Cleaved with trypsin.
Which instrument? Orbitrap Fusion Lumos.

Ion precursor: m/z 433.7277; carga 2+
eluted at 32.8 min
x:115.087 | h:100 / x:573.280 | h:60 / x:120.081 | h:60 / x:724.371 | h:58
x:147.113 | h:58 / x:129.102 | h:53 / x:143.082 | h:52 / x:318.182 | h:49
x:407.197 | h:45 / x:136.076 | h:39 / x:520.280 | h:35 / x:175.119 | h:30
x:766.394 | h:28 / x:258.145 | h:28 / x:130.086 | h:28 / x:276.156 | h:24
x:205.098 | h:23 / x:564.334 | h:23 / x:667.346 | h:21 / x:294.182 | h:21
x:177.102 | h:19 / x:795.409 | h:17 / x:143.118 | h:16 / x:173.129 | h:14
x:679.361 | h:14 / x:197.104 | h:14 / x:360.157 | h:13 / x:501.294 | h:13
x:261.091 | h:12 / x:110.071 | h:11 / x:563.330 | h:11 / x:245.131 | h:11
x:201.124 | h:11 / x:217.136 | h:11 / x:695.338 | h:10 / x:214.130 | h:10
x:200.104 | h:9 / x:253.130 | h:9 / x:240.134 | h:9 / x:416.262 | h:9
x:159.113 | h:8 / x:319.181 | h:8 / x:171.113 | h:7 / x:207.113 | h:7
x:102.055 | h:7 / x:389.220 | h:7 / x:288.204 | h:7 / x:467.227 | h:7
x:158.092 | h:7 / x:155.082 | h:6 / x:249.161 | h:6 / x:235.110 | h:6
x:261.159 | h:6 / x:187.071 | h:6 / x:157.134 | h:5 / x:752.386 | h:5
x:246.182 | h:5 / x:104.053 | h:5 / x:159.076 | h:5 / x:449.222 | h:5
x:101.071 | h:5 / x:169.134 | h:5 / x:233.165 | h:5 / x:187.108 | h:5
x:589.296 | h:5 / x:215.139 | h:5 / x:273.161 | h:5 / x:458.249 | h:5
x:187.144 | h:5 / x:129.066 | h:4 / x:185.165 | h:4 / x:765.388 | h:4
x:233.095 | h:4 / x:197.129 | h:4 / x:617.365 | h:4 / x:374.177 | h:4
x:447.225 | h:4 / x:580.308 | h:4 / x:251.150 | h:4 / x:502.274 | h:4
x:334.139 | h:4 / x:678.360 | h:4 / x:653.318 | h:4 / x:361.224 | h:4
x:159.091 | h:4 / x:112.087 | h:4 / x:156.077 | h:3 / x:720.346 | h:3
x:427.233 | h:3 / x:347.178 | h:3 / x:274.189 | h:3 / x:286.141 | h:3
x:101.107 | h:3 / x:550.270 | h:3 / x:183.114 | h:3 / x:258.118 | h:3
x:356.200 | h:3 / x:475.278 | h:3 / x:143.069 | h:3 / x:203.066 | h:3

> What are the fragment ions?
y1 +K (147.113), y2 +E (276.156), y3 +M (407.197), y4 +L (520.280), y5 +F (667.346), y6 +G (724.371), y7 +A (795.409), b2 +AA (143.082), b3 +G (200.104), b7 (720.346), y1-18 (129.102), y1-17 (130.086), y2-18 (258.145), y4-18 (502.274), b6-18 (573.280), a2 (115.087), AG-28 internal (101.071), AG internal (129.066), GF-28 internal (177.102), GF internal (205.098), LM-28 internal (217.136), ME-28 internal (233.095), FL-28 internal (233.165), LM internal (245.131), ME internal (261.091), FL internal (261.159), GFL internal (318.182), LME internal (374.177), AGFL internal (389.220), GFLM internal (449.222), imm. K (101.107), imm. E (102.055), imm. M (104.053), imm. F (120.081)

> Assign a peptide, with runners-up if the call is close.
AAGFLMEK (99%)

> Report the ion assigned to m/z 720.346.
The ion b7 accounts for m/z 720.346: the first 7 residues (AAGFLME), charge 1+.